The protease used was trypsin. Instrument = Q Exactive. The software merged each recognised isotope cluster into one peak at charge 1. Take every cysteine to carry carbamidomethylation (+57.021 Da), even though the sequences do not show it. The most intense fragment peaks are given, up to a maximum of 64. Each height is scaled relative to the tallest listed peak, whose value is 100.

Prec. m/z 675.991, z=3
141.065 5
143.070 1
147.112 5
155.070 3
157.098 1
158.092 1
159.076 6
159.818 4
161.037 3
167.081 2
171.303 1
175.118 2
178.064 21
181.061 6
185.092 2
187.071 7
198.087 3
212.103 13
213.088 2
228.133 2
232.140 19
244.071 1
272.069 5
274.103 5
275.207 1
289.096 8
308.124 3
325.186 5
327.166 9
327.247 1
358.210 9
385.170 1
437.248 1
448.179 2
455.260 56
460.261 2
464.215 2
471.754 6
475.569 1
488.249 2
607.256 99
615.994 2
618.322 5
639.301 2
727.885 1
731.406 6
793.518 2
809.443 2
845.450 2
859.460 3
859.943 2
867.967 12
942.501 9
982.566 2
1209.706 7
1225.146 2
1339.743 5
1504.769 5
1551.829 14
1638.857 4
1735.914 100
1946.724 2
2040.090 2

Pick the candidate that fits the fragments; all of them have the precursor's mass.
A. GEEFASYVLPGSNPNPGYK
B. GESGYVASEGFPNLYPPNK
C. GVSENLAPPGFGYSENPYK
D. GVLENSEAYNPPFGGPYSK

Answer: B (GESGYVASEGFPNLYPPNK).

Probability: 0.99
Fragment ions: 147.112 y(1); 358.210 y(3); 455.260 y(4); 228.133 y(4)++; 618.322 y(5); 731.406 y(6); 845.450 y(7); 942.501 y(8); 471.754 y(8)++; 187.071 b(2); 274.103 b(3); 437.248 y(4)-H2O; 159.076 a(2); 308.124 int. SGY; 325.186 int. PNL; 488.249 int. PNLY